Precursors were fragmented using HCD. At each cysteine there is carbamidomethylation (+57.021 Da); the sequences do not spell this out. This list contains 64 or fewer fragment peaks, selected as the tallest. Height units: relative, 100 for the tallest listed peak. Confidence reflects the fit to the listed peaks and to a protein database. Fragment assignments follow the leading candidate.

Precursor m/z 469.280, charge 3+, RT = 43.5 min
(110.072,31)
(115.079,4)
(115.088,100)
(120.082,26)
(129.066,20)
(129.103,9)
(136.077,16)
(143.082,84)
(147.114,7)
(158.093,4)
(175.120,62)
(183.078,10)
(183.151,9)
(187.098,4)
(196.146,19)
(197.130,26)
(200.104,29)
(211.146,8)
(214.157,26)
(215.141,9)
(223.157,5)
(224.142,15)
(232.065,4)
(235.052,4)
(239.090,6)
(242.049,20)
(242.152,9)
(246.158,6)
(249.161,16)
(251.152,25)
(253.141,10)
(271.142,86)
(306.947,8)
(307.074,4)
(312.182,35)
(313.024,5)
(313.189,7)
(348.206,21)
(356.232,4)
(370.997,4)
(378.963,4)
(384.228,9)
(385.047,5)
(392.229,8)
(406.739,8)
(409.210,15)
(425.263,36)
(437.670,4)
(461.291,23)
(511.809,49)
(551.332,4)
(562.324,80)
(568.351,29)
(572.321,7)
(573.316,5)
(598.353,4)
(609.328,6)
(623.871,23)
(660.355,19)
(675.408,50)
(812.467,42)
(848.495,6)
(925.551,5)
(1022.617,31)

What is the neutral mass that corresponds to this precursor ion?
The value is 1404.818 Da, the product of (m/z − 1.00728) and 3.

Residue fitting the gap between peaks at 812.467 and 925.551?
The spacing of 113.084 matches leucine or isoleucine (L/I), whose residue mass is 113.084.

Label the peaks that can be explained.
110.072 (Imm-H), 115.088 (a_2), 143.082 (b_2), 158.093 (y_1-NH3), 175.120 (y_1), 183.151 (internal LP-CO), 200.104 (internal AQ), 211.146 (internal LP), 214.157 (internal QL-CO), 223.157 (internal LH-CO), 242.152 (internal QL), 251.152 (internal LH), 271.142 (b_3), 312.182 (y_2), 313.189 (internal AQL), 348.206 (internal PLH), 356.232 (a_4), 384.228 (b_4), 406.739 (y_6++), 425.263 (y_3), 461.291 (internal LPLH), 511.809 (y_8++), 562.324 (y_4), 568.351 (y_9++), 598.353 (internal PLHLH), 623.871 (y_10-NH3++), 675.408 (y_5), 812.467 (y_6), 925.551 (y_7), 1022.617 (y_8)

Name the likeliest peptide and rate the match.
AAQLPLHLHLHR
ID confidence: 0.99

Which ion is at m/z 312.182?
Identity of m/z 312.182: y_2 - the last 2 residues (HR), charge 1+.

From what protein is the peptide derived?
Mitochondrial mRNA pseudouridine synthase RPUSD3 (RPUSD3, Q6P087), residues 305 to 316.